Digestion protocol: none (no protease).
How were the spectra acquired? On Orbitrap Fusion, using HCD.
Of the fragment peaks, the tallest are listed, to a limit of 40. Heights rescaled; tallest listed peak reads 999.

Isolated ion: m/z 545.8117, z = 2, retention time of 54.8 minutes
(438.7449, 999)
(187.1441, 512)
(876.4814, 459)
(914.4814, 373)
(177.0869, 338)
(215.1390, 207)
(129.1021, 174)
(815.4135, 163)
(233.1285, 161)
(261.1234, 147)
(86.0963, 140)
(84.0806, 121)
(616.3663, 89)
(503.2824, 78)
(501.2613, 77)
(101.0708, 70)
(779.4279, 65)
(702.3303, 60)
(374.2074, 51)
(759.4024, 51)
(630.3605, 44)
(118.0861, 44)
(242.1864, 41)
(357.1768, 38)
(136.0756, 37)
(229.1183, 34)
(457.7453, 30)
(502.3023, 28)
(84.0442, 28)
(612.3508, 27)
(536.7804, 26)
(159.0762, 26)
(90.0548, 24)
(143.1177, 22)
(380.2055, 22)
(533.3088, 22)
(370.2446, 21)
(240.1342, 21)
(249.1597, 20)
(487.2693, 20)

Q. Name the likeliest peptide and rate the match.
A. TLPYIKQEV (prob. 99%)

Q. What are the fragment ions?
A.
- 84.0442: imm. E-H2O
- 84.0806: imm. K-NH3
- 86.0963: imm. L/I
- 101.0708: imm. Q
- 118.0861: y1
- 136.0756: imm. Y
- 187.1441: a2
- 215.1390: b2
- 229.1183: y2-H2O
- 233.1285: internal-PY-CO
- 242.1864: internal-IK
- 261.1234: internal-PY
- 357.1768: y3-H2O
- 370.2446: internal-IKQ
- 374.2074: internal-LPY
- 438.7449: y7(2+)
- 487.2693: b8(2+)
- 502.3023: internal-PYIK
- 503.2824: y4
- 533.3088: internal-YIKQ
- 616.3663: y5
- 630.3605: internal-PYIKQ
- 759.4024: internal-PYIKQE
- 779.4279: y6
- 876.4814: y7

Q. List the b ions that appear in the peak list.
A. b2 and b8.